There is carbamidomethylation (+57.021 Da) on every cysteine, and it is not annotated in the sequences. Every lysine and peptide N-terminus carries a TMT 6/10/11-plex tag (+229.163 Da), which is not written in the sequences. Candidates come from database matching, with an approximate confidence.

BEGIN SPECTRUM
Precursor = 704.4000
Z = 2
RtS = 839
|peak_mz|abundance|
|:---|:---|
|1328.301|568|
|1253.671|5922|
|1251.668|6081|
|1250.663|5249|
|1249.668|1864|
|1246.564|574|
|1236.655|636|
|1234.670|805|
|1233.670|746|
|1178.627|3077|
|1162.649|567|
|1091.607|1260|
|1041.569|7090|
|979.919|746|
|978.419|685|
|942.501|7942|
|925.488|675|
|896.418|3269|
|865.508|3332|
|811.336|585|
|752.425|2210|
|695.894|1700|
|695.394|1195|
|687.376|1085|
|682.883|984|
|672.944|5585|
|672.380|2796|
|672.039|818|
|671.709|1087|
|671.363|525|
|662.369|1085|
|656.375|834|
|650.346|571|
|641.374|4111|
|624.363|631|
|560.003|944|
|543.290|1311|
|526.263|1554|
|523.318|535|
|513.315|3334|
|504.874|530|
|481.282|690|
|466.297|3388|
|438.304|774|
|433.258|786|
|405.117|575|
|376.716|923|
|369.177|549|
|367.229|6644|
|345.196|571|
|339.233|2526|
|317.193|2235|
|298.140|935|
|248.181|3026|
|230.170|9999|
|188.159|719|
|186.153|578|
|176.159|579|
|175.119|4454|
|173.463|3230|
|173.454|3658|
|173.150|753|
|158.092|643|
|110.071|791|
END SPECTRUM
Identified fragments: y1 at 175.119; y3 at 317.193; y5 at 543.290; y6 at 656.375; y9 at 942.501; y10 at 1041.569; b1 at 367.229; b2 at 466.297; b3 at 523.318; b4 at 624.363; b5 at 752.425; b5++ at 376.716; b6 at 865.508; b6++ at 433.258; b8 at 1091.607; b9 at 1162.649; b10 at 1233.670; y1-NH3 at 158.092; y5-NH3 at 526.263; a1 at 339.233; a2 at 438.304; prec-H2O++ at 695.394; int(PEA) at 298.140; int(PEAA) at 369.177; imm H at 110.071; tag ion at 230.170; prec-H2O++ 13C at 695.894; b10 13C at 1234.670
Leading candidate: HVGTQLPEAAR (confidence 99%)
Monoisotopic mass: 1406.7833 Da
Explained intensity: 49%
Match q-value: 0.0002
Source protein: Tektin-like protein 1 (TEKTL1, Q8IYK2)
Position in protein: 404-414
Species: Homo sapiens
Precursor neutral mass: 1406.785 Da

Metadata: Taxonomy: Homo sapiens. Sample conditions: material: sperm from semen; clinical group: normal. Protease for the digest: trypsin. Instrument: Orbitrap Fusion (fragmentation by HCD).